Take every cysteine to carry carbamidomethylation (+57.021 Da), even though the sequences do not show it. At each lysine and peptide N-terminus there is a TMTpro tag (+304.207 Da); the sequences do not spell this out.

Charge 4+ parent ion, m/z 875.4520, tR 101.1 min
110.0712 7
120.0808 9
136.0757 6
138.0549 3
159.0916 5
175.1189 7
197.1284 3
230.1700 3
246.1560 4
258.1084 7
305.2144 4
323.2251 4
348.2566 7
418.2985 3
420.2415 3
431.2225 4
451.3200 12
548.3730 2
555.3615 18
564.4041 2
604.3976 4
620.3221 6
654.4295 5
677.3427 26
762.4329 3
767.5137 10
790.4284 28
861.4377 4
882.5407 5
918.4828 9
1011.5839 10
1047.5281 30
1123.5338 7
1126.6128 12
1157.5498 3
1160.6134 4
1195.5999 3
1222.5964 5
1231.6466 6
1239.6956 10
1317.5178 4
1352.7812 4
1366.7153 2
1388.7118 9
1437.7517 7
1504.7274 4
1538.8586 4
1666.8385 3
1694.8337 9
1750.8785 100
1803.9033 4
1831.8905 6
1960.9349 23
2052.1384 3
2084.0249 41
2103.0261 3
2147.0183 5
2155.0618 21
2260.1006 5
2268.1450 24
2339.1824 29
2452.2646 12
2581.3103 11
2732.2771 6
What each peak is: none
Proposed peptide: unassigned
Measured neutral mass: 3497.779 Da

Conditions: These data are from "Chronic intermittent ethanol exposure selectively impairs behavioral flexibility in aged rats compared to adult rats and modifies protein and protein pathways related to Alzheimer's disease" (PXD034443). The sample was obtained from Rattus norvegicus. Sample conditions: material: hippocampus; time: aged (70 weeks old at start); tmt mix: ethanol gavage and water gavage rats; fraction: 19. Digested with trypsin. MS used: Q Exactive HF.